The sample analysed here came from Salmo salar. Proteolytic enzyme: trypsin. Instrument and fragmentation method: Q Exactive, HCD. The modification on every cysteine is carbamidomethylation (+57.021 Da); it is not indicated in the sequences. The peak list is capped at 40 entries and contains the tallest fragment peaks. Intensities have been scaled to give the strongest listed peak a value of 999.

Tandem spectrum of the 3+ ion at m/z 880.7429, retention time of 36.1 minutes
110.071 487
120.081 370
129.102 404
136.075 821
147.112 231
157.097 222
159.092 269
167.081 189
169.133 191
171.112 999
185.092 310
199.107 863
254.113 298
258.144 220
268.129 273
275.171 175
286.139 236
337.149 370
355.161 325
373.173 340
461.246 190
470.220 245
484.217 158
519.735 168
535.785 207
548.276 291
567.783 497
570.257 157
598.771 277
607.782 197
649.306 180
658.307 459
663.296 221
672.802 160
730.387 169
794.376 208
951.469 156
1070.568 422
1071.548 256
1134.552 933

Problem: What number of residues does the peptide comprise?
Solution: Length: 24 residues.

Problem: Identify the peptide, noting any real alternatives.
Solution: TPSSPVTCHATGFYPSGVM(ox)VSWQK - confident, 99%

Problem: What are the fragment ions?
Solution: H immonium = 110.07; F immonium = 120.08; y(1)-H2O = 129.10; Y immonium = 136.08; y(1) = 147.11; int. GV = 157.10; W immonium = 159.09; int. PS-H2O = 167.08; a(2) = 171.11; int. PS = 185.09; b(2) = 199.11; a(3) = 258.14; b(3)-H2O = 268.13; y(2) = 275.17; b(3) = 286.14; b(4)-H2O = 355.16; b(4) = 373.17; y(3) = 461.25; b(5) = 470.22; b(9)++ = 484.22; b(10)++ = 519.74; y(10)-CH4SO++ = 535.79; y(4) = 548.28; y(10)++ = 567.78; b(11)++ = 570.26; b(12)++ = 598.77; y(11)++ = 649.31; b(13)-H2O++ = 663.30; y(6)-CH4SO = 730.39; y(6) = 794.38; y(10) = 1134.55

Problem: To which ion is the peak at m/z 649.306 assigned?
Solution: The peak at m/z 649.306 comes from y(11)++, that is, the last 11 residues (YPSGVMVSWQK), charge 2+.

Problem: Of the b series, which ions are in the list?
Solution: b2, b3, b4, b5, b9, b10, b11 and b12.

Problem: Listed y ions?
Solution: y1, y2, y3, y4, y6, y10 and y11.

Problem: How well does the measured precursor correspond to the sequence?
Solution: The computed m/z is 880.7456; the error is therefore -3.0 ppm.